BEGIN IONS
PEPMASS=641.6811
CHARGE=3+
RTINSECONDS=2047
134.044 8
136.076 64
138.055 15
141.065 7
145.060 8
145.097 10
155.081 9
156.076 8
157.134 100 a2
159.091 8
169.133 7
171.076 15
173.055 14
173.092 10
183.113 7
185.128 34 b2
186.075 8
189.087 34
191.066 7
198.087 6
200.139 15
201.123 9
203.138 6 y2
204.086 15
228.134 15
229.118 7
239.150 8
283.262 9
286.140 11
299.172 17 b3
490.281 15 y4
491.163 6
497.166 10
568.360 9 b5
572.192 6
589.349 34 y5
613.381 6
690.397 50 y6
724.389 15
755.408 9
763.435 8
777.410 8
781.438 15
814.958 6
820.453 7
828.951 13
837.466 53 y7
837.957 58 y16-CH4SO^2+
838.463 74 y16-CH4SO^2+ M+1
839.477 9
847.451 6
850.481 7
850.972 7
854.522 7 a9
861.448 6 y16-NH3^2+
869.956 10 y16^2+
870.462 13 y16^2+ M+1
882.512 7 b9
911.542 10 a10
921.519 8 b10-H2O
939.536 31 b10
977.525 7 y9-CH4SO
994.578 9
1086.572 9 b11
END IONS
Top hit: ALNIRVGGTGM(ox)FTVRMAL - firm, 99%
Modifications: oxidation on M11
Formula: C83H143N25O23S2
Precursor mass error: -0.8 ppm
Backbone bonds with an ion: 10 of 17
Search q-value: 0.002
From protein: Uromodulin (UMOD, P07911)
Location: 445-462
Organism: Homo sapiens

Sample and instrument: The origin of the sample is Homo sapiens. Sample details: material: urine; method: CE-MS/MS, Orbitrap Velos, positive mode, HCD. No protease digestion was performed before the peptides were measured.